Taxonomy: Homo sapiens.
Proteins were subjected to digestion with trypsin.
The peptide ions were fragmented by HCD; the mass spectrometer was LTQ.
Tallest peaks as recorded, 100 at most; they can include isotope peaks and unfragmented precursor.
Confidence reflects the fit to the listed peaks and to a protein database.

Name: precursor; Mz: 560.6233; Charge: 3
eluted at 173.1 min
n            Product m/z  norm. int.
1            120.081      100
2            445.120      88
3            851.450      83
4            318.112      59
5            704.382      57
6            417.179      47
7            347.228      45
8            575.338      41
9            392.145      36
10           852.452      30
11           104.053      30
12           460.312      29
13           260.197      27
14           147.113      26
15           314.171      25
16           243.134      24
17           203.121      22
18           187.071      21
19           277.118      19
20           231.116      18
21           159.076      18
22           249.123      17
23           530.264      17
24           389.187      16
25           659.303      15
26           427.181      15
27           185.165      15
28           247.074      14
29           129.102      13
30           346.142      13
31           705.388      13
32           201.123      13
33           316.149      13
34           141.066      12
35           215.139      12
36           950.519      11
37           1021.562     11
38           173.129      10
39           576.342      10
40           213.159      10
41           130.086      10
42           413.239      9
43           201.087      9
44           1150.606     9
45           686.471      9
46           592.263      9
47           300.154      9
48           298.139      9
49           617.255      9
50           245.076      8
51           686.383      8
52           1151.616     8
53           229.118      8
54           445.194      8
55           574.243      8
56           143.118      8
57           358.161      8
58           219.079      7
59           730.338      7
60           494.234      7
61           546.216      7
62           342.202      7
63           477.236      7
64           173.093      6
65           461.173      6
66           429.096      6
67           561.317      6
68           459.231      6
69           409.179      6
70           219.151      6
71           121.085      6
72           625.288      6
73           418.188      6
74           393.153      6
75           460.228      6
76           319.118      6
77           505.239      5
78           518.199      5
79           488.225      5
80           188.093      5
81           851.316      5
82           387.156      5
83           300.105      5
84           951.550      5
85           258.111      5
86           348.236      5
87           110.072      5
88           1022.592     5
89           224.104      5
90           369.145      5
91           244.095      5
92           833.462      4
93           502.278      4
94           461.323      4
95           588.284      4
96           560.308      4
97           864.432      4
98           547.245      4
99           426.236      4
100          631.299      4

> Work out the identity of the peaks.
147.113 y1+ | 260.197 y2+ | 347.228 y3+ | 460.312 y4+ | 575.338 y5+ | 704.382 y6+ | 851.450 y7+ | 950.519 y8+ | 1021.562 y9+ | 1150.606 y10+ | 187.071 b2+ | 318.112 b3+ | 417.179 b4+ | 530.264 b5+ | 659.303 b6+ | 730.338 b7+ | 129.102 y1-H2O+ | 130.086 y1-NH3+ | 502.278 y9-H2O++ | 300.105 b3-H2O+ | 159.076 a2+ | 389.187 a4+ | 173.093 internal EA-CO | 173.129 internal LS-CO | 185.165 internal VI-CO | 201.087 internal EA | 201.123 internal LS | 203.121 internal MV-CO | 213.159 internal VI | 215.139 internal IE-CO | 219.079 internal DM-CO | 229.118 internal DL | 231.116 internal MV | 243.134 internal IE | 245.076 internal ED | 247.074 internal DM | 249.123 internal FE-CO | 277.118 internal FE | 298.139 internal DLS-H2O | 300.154 internal EAV | 314.171 internal IEA | 316.149 internal DLS | 342.202 internal VIE | 346.142 internal DMV | 358.161 internal EDL | 392.145 internal FED | 413.239 internal VIEA | 445.194 internal EDLS | 104.053 M immonium | 120.081 F immonium | 121.085 F immonium iso1 | 319.118 b3+ iso1 | 576.342 y5+ iso1 | 705.388 y6+ iso1 | 852.452 y7+ iso1 | 1151.616 y10+ iso1

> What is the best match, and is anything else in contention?
ADMVIEAVFEDLSLK (0.99)

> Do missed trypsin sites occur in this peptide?
No missed cleavages.